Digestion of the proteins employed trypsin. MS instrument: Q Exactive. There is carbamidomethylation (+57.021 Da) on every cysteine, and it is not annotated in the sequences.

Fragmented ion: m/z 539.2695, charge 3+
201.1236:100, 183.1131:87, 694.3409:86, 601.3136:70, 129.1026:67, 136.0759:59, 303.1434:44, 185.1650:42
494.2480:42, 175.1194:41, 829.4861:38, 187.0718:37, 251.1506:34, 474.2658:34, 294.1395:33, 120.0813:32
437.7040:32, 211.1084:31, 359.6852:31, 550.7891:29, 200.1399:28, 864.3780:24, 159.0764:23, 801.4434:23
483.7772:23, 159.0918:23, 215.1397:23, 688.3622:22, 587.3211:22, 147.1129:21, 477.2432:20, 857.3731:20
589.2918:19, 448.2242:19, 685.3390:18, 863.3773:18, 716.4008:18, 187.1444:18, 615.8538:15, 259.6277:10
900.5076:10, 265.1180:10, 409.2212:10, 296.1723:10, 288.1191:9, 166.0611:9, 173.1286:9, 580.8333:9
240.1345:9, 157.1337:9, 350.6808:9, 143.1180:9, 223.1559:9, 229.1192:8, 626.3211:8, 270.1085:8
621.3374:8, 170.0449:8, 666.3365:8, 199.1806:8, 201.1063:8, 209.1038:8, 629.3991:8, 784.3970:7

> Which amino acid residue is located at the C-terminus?
Residue: arginine (R).

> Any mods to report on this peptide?
The answer is no.

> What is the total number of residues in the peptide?
A total of 13 residues.

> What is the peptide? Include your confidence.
{"EVGETLLYYGCRR": "99%"}

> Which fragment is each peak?
Imm-Y 136.0759; y1 175.1194; a2 201.1236; b2-H2O 211.1084; b2 229.1192; internal GET-H2O 270.1085; internal GET 288.1191; y6++ 437.7040; y7++ 494.2480; y8++ 550.7891; y9++ 601.3136; y11-H2O++ 685.3390; y11++ 694.3409; y6-NH3 857.3731

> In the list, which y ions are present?
y1, y6, y7, y8, y9 and y11.